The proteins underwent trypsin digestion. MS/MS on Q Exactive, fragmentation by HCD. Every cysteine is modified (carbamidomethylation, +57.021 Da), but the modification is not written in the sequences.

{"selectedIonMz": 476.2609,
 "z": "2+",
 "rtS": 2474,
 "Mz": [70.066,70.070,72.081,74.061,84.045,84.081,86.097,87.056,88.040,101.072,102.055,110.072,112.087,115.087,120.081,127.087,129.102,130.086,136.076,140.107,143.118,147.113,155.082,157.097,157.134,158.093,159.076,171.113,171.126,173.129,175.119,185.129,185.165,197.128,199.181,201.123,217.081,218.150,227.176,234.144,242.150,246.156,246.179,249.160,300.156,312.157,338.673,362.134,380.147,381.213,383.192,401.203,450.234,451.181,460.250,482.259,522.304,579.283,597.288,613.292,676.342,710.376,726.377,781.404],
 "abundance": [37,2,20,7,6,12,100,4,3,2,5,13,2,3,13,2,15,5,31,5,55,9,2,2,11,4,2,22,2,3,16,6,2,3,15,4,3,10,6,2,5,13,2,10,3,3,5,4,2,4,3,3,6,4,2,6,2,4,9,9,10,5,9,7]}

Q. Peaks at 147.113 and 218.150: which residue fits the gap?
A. The gap equals 71.037 and corresponds to alanine (A), which has a residue mass of 71.037.

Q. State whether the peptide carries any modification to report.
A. Negative.

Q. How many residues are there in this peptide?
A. A total of 9 residues.

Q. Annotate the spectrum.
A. 147.113 -> y1 +K, 218.150 -> y2 +A, 381.213 -> y3 +Y, 482.259 -> y4 +T, 597.288 -> y5 +D, 710.376 -> y6 +I, 781.404 -> y7 +A, 171.113 -> b2 +GL, 242.150 -> b3 +A, 129.102 -> y1-H2O, 130.086 -> y1-NH3, 201.123 -> y2-NH3, 579.283 -> y5-H2O, 143.118 -> a2, 157.134 -> internal-LA-CO, 185.129 -> internal-LA, 217.081 -> internal-DT, 300.156 -> internal-AID, 362.134 -> internal-DTY-H2O, 380.147 -> internal-DTY, 401.203 -> internal-AIDT, 451.181 -> internal-DTYA, 74.061 -> immonium T, 84.081 -> immonium K-NH3, 86.097 -> immonium L/I, 88.040 -> immonium D, 136.076 -> immonium Y

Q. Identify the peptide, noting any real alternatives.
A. GLAIDTYAK
Confidence: 0.99
Other possibilities: -

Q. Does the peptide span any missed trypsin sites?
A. No site was missed.

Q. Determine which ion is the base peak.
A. The peak at m/z 86.097 belongs to immonium L/I, i.e. the immonium ion of leucine or isoleucine.